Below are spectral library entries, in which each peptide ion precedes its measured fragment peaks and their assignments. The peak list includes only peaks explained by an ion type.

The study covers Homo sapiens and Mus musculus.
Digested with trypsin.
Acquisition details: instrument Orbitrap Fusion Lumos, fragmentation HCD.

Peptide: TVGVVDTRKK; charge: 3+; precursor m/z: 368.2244
147.113 17 y(1)
157.097 12 int(VG)
173.129 100 a(2)
201.123 10 b(2)
256.166 4 int(VGV)
266.682 8 y(4)^2
373.730 16 y(6)^2
386.251 4 int(TRK)
451.775 18 y(8)^2
532.356 36 y(4)
630.360 4 y(5)-NH3
647.383 34 y(5)
728.441 4 y(6)-H2O
746.452 40 y(6)
How sure: almost certain, 99%

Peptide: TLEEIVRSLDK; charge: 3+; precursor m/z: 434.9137
147.113 13 y(1)
187.144 100 a(2)
201.124 5 int(SL)
215.139 19 b(2)
231.098 8 int(EE-CO)
241.082 4 int(EE-H2O)
243.134 6 int(LE)
259.093 9 int(EE)
262.140 10 y(2)
372.177 4 int(LEE)
415.759 9 y(7)^2
462.256 3 y(4)
471.275 5 y(8)-H2O^2
472.252 3 int(RSLD)
480.280 14 y(8)^2
535.796 37 y(9)-H2O^2
544.801 48 y(9)^2
601.342 14 y(10)^2
618.357 8 y(5)
717.425 16 y(6)
830.509 15 y(7)
941.538 3 y(8)-H2O
959.549 10 y(8)
1088.592 3 y(9)
How sure: almost certain, 99%